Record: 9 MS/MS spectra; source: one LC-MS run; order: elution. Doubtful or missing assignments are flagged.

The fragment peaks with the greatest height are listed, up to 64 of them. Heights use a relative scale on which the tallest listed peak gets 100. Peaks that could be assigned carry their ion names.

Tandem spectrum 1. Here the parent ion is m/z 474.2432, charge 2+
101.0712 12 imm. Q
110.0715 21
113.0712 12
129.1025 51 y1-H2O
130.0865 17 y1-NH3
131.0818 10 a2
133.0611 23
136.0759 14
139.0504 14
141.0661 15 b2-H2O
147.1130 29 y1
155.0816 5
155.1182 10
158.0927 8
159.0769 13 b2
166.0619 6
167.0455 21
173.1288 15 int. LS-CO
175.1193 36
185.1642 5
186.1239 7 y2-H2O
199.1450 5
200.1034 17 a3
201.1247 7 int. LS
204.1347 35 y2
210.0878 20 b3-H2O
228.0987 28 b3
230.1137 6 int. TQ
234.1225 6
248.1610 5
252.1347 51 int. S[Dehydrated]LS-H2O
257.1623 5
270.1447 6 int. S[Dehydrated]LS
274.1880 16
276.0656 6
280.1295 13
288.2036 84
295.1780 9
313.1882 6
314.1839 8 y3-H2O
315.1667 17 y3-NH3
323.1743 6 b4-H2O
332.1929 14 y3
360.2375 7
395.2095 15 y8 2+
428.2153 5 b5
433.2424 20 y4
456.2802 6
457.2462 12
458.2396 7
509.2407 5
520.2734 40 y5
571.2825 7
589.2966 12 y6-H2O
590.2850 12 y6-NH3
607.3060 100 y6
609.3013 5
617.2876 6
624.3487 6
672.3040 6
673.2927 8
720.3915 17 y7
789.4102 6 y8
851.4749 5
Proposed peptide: GTS[Dehydrated]LSSTQGK
Posterior probability: 0.85
PTMs: dehydration on S3
Stretches of unproven order: G1-T2

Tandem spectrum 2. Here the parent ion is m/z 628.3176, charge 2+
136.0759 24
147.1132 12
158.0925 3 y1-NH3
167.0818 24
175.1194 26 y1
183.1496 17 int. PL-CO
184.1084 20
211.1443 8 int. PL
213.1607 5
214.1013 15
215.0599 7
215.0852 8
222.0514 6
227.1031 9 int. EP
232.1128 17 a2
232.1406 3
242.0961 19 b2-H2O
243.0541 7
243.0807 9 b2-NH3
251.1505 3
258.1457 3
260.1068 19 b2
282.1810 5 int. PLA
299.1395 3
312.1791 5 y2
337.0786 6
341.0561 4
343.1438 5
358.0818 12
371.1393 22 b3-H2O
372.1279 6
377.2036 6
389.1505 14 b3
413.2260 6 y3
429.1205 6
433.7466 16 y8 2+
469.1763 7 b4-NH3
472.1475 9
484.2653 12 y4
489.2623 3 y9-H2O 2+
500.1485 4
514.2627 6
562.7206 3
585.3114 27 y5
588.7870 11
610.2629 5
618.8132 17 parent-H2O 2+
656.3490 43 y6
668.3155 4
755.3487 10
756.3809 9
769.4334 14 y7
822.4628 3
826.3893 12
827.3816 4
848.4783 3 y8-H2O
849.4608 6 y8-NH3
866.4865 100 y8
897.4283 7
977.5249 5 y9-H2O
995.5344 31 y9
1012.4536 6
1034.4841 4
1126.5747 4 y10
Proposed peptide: QMEPLATATHR isolated at M+1
Posterior probability: 0.99
PTMs: none
Stretches of unproven order: none

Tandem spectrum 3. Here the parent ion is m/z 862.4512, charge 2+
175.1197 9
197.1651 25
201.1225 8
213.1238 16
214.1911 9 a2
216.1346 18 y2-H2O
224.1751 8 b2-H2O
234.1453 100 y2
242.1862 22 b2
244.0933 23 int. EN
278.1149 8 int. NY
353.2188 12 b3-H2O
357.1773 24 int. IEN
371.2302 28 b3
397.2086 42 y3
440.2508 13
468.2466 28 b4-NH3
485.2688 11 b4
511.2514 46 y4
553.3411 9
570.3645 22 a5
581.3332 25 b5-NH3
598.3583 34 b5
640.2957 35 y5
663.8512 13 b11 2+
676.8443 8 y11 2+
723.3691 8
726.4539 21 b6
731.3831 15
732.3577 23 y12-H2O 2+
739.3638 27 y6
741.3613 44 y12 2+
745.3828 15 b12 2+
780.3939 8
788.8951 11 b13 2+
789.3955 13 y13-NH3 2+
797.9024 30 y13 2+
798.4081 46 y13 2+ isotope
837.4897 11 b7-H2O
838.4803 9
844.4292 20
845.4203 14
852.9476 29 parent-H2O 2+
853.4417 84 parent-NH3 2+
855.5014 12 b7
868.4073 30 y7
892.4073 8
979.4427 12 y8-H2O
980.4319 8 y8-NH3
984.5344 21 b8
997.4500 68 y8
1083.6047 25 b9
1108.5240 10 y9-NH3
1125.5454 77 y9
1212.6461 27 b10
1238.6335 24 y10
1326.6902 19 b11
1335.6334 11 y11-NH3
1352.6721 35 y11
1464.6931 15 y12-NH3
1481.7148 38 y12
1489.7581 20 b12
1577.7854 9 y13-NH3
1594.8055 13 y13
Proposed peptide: KIENLKEEVENYSK isolated at M+1
Posterior probability: 0.99
PTMs: none
Stretches of unproven order: none

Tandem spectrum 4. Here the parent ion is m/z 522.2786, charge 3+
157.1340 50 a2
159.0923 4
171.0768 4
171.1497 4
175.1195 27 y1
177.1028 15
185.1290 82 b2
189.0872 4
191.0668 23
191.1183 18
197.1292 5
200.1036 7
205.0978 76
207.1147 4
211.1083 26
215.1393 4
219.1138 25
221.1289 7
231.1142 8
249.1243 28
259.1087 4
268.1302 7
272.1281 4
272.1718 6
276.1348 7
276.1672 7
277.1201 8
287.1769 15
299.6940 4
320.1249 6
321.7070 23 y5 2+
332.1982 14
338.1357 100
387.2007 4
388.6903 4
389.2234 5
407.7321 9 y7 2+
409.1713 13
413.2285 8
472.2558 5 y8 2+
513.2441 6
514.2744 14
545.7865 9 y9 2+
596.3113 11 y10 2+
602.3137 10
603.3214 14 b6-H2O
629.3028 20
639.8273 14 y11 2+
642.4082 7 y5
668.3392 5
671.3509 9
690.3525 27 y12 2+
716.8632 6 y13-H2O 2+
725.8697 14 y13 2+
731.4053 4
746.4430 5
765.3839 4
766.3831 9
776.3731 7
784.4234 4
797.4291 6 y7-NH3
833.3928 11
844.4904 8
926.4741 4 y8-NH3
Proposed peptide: LATSTFEGDTPIRR isolated at M+1
Posterior probability: 0.99
PTMs: none
Stretches of unproven order: G8-D9, T10-R13

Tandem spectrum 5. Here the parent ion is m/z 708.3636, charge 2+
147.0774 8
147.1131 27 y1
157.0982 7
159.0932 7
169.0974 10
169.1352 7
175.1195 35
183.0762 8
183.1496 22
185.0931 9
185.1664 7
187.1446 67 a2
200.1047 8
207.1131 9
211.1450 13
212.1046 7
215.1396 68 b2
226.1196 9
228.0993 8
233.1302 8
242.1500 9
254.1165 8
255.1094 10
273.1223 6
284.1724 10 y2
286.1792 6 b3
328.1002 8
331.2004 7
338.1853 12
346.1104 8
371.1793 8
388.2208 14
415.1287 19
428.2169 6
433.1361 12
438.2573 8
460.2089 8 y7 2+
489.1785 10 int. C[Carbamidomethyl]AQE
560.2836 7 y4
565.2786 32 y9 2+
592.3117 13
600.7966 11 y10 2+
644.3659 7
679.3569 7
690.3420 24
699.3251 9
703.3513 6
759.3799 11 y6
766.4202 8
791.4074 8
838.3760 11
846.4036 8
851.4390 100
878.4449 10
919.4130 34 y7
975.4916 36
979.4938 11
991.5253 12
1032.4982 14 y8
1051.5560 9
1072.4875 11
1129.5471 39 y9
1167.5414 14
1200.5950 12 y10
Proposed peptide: TLAPLC[Carbamidomethyl]AQEFHK isolated at M+1
Posterior probability: 0.99
PTMs: carbamidomethylation on C6
Stretches of unproven order: T1-L2, A7-Q8, E9-F10

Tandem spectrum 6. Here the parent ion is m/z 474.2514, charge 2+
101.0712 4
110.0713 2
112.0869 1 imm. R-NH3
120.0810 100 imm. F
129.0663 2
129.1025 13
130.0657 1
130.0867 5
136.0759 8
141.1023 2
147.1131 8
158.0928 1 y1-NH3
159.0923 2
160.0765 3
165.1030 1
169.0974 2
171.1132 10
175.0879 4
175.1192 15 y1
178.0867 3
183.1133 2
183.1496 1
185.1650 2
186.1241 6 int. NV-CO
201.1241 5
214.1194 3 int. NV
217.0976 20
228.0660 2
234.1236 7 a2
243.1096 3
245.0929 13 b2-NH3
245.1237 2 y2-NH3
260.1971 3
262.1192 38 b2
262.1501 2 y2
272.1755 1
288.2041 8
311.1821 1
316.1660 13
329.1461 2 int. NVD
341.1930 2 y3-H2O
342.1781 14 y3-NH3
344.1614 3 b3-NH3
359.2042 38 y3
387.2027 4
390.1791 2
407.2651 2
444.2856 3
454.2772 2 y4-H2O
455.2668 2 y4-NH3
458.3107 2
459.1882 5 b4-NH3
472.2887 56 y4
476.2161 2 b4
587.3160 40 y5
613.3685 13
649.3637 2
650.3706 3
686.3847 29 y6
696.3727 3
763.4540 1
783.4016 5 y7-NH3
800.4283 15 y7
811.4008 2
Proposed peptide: FNVDIPSR
Posterior probability: 0.99
PTMs: none
Stretches of unproven order: none

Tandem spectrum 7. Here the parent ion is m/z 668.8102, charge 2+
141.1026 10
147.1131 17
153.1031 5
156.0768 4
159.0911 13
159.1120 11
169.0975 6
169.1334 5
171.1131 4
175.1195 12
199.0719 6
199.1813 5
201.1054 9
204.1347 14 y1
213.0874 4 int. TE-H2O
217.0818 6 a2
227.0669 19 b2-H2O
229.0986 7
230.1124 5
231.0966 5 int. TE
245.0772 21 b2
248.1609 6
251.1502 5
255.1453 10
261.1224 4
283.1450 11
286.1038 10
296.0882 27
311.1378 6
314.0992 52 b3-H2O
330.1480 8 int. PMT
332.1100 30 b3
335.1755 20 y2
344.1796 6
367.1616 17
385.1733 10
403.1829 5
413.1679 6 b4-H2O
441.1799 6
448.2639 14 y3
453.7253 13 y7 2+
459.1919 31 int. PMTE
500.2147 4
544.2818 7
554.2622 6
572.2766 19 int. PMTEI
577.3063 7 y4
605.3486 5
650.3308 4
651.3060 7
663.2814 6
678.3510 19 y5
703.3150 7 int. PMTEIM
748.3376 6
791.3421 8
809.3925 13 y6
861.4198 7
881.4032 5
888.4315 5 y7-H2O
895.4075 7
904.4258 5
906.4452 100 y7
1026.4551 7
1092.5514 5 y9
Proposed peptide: EDSVPMTEIMK[Carbamidomethyl]
Posterior probability: 0.45
Also possible: EDSVPMTEIM[Carbamidomethyl]K (0.30)
The fragments leave the site open.

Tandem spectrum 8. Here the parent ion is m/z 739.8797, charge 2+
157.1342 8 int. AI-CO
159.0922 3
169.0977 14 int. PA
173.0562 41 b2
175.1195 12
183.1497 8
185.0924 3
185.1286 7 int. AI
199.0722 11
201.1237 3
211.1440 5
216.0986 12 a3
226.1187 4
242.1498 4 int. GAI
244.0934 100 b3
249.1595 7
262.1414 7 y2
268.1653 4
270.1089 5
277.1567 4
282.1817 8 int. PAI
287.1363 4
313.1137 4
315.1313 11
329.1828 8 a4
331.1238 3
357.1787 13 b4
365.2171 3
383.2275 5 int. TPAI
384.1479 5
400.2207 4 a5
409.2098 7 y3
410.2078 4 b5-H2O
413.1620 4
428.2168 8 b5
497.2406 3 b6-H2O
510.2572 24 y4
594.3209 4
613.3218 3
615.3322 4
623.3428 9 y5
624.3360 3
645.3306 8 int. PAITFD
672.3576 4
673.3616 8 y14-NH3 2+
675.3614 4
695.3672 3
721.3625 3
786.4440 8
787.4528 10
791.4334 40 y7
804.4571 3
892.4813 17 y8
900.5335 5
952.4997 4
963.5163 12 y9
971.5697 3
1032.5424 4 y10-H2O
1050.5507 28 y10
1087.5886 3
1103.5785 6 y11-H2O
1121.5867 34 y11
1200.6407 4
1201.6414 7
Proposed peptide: DGAIASATPAITFDK isolated at M+1
Posterior probability: 0.99
PTMs: none
Stretches of unproven order: D1-G2, P9-A10, D14-K15

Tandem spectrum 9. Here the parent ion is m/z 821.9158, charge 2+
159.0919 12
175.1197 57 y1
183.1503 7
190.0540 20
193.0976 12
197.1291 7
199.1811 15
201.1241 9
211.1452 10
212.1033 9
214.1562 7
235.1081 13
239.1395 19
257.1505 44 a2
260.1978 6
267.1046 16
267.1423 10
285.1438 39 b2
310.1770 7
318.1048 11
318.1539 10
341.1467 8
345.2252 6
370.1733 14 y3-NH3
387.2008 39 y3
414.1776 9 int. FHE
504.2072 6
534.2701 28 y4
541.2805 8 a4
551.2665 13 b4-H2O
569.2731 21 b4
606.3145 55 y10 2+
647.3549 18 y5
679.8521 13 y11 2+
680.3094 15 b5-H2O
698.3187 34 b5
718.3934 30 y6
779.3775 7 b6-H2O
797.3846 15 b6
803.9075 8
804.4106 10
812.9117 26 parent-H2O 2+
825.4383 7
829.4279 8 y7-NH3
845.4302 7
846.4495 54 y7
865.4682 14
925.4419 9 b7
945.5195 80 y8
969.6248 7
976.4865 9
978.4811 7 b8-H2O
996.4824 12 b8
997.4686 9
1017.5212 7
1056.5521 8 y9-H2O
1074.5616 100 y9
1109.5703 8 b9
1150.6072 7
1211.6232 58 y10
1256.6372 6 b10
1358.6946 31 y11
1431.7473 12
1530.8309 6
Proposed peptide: [Acetyl]-ELFHEVQALFPDR
Posterior probability: 0.75

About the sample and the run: The sample material stems from Bombyx mori. Proteolysis: trypsin. Note that the data were acquired on Orbitrap Exploris 480 with HCD fragmentation.